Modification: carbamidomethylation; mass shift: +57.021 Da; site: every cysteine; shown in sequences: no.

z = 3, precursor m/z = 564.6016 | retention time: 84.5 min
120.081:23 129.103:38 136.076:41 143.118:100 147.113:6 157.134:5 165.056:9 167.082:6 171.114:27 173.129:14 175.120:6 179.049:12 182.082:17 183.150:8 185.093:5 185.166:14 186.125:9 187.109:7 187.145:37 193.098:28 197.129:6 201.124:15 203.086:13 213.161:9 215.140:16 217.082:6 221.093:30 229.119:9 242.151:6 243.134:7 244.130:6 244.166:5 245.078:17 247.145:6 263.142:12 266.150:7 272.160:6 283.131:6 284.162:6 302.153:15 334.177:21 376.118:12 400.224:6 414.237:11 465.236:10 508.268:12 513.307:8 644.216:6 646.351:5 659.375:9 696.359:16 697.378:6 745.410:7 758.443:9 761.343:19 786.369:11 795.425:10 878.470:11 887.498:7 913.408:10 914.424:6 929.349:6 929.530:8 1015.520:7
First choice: AVDEMMHGLDKPSVY, 85%
PTMs: none; Calculated monoisotopic mass: 1690.7695 Da; Intensity explained: 34%; Cleavages seen: 5 of 14; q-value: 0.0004; Specificity: one end was not made by the enzyme; Order taken from the database: A1-V2, D3-M6, G8-K11, P12-V14
Fragment matches:
120.081 23 unknown
129.103 38 unknown
136.076 41 imm(Y)
143.118 100 a2
147.113 6 unknown
157.134 5 unknown
165.056 9 unknown
167.082 6 unknown
171.114 27 b2
173.129 14 unknown
175.120 6 unknown
179.049 12 unknown
182.082 17 y1
183.150 8 unknown
185.093 5 unknown
185.166 14 unknown
186.125 9 unknown
187.109 7 unknown
187.145 37 unknown
193.098 28 unknown
197.129 6 unknown
201.124 15 unknown
203.086 13 unknown
213.161 9 unknown
215.140 16 unknown
217.082 6 unknown
221.093 30 unknown
229.119 9 unknown
242.151 6 unknown
243.134 7 unknown
244.130 6 unknown
244.166 5 unknown
245.078 17 unknown
247.145 6 unknown
263.142 12 y2-H2O
266.150 7 int PSV-H2O
272.160 6 unknown
283.131 6 unknown
284.162 6 int PSV
302.153 15 unknown
334.177 21 unknown
376.118 12 int DEM
400.224 6 unknown
414.237 11 int GLDK
465.236 10 y4
508.268 12 y9^2
513.307 8 unknown
644.216 6 unknown
646.351 5 unknown
659.375 9 unknown
696.359 16 unknown
697.378 6 unknown
745.410 7 unknown
758.443 9 unknown
761.343 19 y13^2
786.369 11 unknown
795.425 10 unknown
878.470 11 y8
887.498 7 unknown
913.408 10 unknown
914.424 6 unknown
929.349 6 unknown
929.530 8 unknown
1015.520 7 y9

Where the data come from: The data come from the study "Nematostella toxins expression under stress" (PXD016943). Source organism: Nematostella vectensis. The sample: material: whole polyps (3 females pooled); strain: North Carolina population; treatment: control (20 °C, normal conditions). Enzyme used for proteolysis: trypsin. Note that the data were acquired on Q Exactive with HCD fragmentation.